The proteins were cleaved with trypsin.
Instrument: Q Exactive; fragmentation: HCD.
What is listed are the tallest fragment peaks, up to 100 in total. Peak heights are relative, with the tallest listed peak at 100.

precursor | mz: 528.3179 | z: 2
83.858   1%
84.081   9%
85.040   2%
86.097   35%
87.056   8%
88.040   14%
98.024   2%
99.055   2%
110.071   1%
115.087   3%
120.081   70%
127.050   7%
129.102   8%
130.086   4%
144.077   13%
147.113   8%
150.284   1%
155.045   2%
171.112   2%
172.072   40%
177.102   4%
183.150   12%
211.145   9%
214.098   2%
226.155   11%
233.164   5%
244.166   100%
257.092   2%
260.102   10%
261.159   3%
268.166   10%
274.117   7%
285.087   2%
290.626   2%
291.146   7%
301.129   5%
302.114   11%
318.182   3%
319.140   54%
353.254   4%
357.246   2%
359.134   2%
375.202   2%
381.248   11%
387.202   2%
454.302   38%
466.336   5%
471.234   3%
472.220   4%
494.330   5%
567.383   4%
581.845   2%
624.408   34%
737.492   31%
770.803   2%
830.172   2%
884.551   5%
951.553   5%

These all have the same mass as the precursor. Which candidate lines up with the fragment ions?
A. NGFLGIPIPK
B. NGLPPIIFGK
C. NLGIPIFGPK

A, namely NGFLGIPIPK. Matches among the b and y ions: 9 for A, 3 for B and 2 for C.

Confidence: 99%
Peak annotations:
m/z 147.113: y1+
m/z 244.166: y2+
m/z 357.246: y3+
m/z 454.302: y4+
m/z 567.383: y5+
m/z 624.408: y6+
m/z 737.492: y7+
m/z 172.072: b2+
m/z 319.140: b3+
m/z 129.102: y1-H2O+
m/z 130.086: y1-NH3+
m/z 226.155: y2-H2O+
m/z 155.045: b2-NH3+
m/z 301.129: b3-H2O+
m/z 302.114: b3-NH3+
m/z 471.234: b5-H2O+
m/z 472.220: b5-NH3+
m/z 87.056: a1+
m/z 144.077: a2+
m/z 291.146: a3+
m/z 171.112: internal LG
m/z 183.150: internal IP-CO
m/z 211.145: internal IP
m/z 233.164: internal FL-CO
m/z 261.159: internal FL
m/z 268.166: internal GIP
m/z 318.182: internal GFL
m/z 375.202: internal GFLG
m/z 381.248: internal LGIP
m/z 84.081: Imm-K-NH3
m/z 86.097: Imm-L/I
m/z 120.081: Imm-F